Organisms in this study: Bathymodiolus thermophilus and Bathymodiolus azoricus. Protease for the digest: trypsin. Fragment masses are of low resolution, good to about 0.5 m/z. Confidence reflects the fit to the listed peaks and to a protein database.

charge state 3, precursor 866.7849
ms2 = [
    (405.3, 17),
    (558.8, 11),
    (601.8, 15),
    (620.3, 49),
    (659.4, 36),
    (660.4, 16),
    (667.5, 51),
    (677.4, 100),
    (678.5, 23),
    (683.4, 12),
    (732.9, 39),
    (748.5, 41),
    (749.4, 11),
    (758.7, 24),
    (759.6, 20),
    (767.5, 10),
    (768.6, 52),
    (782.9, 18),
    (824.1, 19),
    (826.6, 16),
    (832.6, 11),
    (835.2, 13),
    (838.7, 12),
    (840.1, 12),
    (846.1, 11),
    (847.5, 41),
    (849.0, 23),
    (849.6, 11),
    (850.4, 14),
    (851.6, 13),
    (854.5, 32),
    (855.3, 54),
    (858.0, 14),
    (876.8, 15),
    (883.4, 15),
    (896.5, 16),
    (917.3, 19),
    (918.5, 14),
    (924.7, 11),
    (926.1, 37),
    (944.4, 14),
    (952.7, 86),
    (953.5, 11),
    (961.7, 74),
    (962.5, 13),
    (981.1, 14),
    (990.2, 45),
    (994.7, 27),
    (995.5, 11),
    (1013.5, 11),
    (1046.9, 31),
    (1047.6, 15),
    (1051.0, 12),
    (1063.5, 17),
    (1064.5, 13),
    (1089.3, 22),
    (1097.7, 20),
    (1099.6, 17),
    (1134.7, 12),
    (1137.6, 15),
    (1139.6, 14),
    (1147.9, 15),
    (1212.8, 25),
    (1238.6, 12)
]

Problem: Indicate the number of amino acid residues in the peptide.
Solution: Residue count: 25.

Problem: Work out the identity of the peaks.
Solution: y3 (405.3), y5 (620.3), y6 (677.4), y7 (748.5), y8 (847.5), y10 (1063.5), y11 (1134.7), y18²⁺ (924.7), b11 (1137.6), b12 (1238.6), b14²⁺ (732.9), b15²⁺ (768.6), b17²⁺ (876.8), b18²⁺ (926.1), b19²⁺ (961.7), b20²⁺ (990.2), b21²⁺ (1046.9), b22²⁺ (1097.7), b24²⁺ (1212.8), b13-H2O²⁺ (667.5), b19-H2O²⁺ (952.7), y6 isotope (678.5), y7 isotope (749.4), y10 isotope (1064.5)

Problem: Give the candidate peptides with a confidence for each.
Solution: AIQTTVHTDAVTIIATDVAGNTTER - confident

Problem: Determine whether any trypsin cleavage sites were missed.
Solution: Missed cleavages: none.

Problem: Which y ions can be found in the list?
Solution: y3, y5, y6, y7, y8, y10, y11 and y18.

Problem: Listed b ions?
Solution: b11, b12, b14, b15, b17, b18, b19, b20, b21, b22 and b24.